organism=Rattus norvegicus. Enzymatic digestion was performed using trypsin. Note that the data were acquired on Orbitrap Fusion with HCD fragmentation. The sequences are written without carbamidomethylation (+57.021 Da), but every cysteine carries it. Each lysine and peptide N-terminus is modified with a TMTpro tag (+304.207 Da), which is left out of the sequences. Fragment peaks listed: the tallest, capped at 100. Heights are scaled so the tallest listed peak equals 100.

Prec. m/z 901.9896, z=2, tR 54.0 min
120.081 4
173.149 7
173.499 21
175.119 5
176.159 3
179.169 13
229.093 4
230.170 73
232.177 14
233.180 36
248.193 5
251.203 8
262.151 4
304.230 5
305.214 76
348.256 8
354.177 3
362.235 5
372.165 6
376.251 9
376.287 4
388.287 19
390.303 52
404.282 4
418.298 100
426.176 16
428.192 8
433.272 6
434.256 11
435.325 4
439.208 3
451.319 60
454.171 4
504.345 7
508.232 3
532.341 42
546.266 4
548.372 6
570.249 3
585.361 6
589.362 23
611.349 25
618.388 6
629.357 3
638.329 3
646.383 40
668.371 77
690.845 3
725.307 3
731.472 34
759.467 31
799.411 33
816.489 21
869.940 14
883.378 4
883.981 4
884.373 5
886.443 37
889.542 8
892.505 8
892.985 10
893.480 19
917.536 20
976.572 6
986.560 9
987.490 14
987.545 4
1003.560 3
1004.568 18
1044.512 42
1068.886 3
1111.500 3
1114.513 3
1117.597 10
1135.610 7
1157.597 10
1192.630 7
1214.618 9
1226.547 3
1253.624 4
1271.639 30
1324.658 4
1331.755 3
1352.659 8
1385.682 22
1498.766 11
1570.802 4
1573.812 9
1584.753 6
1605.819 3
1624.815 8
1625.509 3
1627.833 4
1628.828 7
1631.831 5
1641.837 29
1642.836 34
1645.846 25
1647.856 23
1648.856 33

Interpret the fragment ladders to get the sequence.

Precursor m/z 901.9896, charge 2+, neutral mass 1801.965 Da.

y series | from C-terminus | start H2O + H+ (19.018):
y1 451.319: +432.301 = K(+304.21)
y2 611.349: +160.030 = C(+57.02)
y3 668.371: +57.022 = G
y4 799.411: +131.040 = M
y5 886.443: +87.032 = S
y6 987.490: +101.047 = T
y7 1044.512: +57.022 = G
y8 1157.597: +113.085 = L/I
y9 1214.618: +57.021 = G
y10 1271.639: +57.021 = G
y11 1385.682: +114.043 = N
Step from the last y ion to MH+: 417.29 = L/I with the terminal +304.21

Take a proton (1.007) as the start and read the b series from the N-terminus:
b1 418.298: +417.291 = L/I with the terminal +304.21
b2 532.341: +114.043 = N
b3 589.362: +57.021 = G
b4 646.383: +57.021 = G
b5 759.467: +113.084 = L/I
b6 816.489: +57.022 = G
b7 917.536: +101.047 = T
b8 1004.568: +87.032 = S
b9 1135.610: +131.042 = M
b10 1192.630: +57.020 = G
b11 1352.659: +160.029 = C(+57.02)
The last b ion falls 432.30 short of MH+ minus water, which corresponds to K(+304.21)

The peptide LNGGLGTSMGCK is the match, with a theoretical mass of 1801.968 Da. Telling L from I takes more than these masses.

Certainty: 99%
Annotation: y1 +K = 451.319; y2 +C = 611.349; y3 +G = 668.371; y4 +M = 799.411; y5 +S = 886.443; y6 +T = 987.490; y7 +G = 1044.512; y8 +L = 1157.597; y9 +G = 1214.618; y10 +G = 1271.639; y11 +N = 1385.682; b1 +L = 418.298; b2 +N = 532.341; b3 +G = 589.362; b4 +G = 646.383; b5 +L = 759.467; b6 +G = 816.489; b7 +T = 917.536; b8 +S = 1004.568; b9 +M = 1135.610; b10 +G = 1192.630; b11 +C = 1352.659; y10-H2O = 1253.624; b4-NH3 = 629.357; b8-H2O = 986.560; b8-NH3 = 987.545; b9-H2O = 1117.597; a1 = 390.303; a2 = 504.345; a4 = 618.388; a5 = 731.472; a7 = 889.542; a8 = 976.572; a11 = 1324.658; parent-H2O++ = 892.985; parent-NH3++ = 893.480; int(NGG) = 229.093; cleaved tag = 305.214